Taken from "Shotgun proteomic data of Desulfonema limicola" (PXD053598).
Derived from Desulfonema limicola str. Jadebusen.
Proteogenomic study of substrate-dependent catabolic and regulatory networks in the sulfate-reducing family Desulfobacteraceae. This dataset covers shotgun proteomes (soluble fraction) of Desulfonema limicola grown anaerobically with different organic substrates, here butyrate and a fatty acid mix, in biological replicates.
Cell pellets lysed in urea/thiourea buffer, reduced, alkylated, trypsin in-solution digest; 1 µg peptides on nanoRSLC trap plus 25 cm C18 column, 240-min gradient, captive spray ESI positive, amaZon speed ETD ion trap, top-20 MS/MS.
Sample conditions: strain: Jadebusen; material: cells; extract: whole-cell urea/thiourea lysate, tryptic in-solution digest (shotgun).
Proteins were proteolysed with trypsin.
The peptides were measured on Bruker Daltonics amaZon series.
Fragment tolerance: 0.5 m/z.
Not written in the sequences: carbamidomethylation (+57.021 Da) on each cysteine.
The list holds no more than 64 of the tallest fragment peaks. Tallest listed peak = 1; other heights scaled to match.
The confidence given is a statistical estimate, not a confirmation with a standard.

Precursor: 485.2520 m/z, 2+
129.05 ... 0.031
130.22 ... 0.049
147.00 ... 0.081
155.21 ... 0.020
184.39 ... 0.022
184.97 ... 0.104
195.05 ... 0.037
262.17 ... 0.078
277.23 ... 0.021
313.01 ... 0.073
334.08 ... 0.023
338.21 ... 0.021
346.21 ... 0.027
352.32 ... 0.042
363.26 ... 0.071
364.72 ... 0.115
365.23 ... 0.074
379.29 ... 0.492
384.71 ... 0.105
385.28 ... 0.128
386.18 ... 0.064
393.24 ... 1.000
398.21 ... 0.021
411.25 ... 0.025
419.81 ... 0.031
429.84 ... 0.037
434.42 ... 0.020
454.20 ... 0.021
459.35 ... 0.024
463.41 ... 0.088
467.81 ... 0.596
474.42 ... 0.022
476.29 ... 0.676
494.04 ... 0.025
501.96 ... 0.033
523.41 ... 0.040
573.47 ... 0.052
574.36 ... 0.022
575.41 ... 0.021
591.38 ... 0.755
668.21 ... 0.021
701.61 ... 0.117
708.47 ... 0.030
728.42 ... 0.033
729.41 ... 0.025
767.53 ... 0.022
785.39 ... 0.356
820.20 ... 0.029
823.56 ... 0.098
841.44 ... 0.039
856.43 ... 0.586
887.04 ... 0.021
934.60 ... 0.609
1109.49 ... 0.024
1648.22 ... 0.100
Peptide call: LAGHPMTDK [0.99]
Mods: none
Calculated mass: 968.4750 Da
Matched intensity: 54%
Bond coverage: 7 of 8
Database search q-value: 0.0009
Protein match: Probable transaldolase (fsaA, A0A975BBK4)
Protein positions: 192-200
Neutral mass: 968.489 Da
Order not fixed by the main ion series: P5-M6
Labelled peaks:
147.00,y1
262.17,y2
363.26,y3
591.38,y5
728.42,y6
364.72,y6^2+
785.39,y7
393.24,y7^2+
856.43,y8
184.97,b2
379.29,b4
708.47,b7
823.56,b8
129.05,y1-H2O
130.22,y1-NH3
346.21,y3-NH3
419.81,y8-H2O^2+